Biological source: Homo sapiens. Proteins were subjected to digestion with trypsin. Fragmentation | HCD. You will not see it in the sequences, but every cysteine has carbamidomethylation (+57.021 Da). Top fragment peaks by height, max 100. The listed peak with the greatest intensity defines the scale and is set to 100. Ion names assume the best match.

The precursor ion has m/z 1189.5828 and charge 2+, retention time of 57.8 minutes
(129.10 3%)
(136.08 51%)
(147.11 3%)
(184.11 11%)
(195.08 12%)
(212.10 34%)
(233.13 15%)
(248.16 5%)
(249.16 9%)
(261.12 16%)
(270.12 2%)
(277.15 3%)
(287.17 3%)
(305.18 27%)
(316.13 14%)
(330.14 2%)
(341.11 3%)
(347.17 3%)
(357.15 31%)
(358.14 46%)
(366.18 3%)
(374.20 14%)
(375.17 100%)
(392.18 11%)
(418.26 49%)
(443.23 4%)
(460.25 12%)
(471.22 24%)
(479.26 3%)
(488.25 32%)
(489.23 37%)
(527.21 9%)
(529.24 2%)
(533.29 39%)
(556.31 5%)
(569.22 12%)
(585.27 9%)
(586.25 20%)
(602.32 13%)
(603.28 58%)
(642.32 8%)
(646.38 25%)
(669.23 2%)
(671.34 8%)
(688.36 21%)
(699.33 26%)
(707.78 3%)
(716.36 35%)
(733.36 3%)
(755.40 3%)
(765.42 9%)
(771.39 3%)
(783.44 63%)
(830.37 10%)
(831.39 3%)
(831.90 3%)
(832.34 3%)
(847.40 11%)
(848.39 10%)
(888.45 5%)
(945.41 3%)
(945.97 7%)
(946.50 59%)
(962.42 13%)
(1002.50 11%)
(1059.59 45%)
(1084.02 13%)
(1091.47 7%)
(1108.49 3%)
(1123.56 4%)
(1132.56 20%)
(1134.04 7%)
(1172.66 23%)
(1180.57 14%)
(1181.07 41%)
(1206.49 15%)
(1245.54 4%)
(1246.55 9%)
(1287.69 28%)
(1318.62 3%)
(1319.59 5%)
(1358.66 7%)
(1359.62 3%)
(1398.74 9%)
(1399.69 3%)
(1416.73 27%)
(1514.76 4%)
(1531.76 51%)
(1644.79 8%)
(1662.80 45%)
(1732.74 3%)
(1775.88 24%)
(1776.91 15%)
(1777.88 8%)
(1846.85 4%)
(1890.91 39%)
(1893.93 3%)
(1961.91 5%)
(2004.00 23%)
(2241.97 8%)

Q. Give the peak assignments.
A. 147.11 is y1, 248.16 is y2, 305.18 is y3, 418.26 is y4, 533.29 is y5, 646.38 is y6, 783.44 is y7, 946.50 is y8, 1059.59 is y9, 1172.66 is y10, 1287.69 is y11, 1416.73 is y12, 1531.76 is y13, 1662.80 is y14, 831.90 is y14++, 1775.88 is y15, 888.45 is y15++, 1890.91 is y16, 945.97 is y16++, 2004.00 is y17, 1002.50 is y17++, 1132.56 is y19++, 212.10 is b2, 375.17 is b3, 488.25 is b4, 603.28 is b5, 716.36 is b6, 847.40 is b7, 962.42 is b8, 1091.47 is b9, 1206.49 is b10, 1319.59 is b11, 129.10 is y1-H2O, 287.17 is y3-H2O, 765.42 is y7-H2O, 1398.74 is y12-H2O, 1644.79 is y14-H2O, 1123.56 is y19-H2O++, 195.08 is b2-NH3, 357.15 is b3-H2O, 358.14 is b3-NH3, 471.22 is b4-NH3, 585.27 is b5-H2O, 586.25 is b5-NH3, 699.33 is b6-NH3, 830.37 is b7-NH3, 184.11 is a2, 347.17 is a3, 460.25 is a4, 688.36 is a6, 1180.57 is p-H2O++, 1181.07 is p-NH3++, 233.13 is internal-PY-CO, 249.16 is internal-YL-CO, 261.12 is internal-PY, 277.15 is internal-YL, 366.18 is internal-HLD, 374.20 is internal-PYL, 392.18 is internal-YLD, 479.26 is internal-HLDL, 489.23 is internal-PYLD, 529.24 is internal-YHLD, 602.32 is internal-PYLDL, 733.36 is internal-PYLDLM, 136.08 is immonium Y

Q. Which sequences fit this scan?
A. NPYLDLMDEDILYHLDLGTK (almost certain, 99%)

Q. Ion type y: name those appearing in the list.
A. y1, y2, y3, y4, y5, y6, y7, y8, y9, y10, y11, y12, y13, y14, y15, y16, y17 and y19.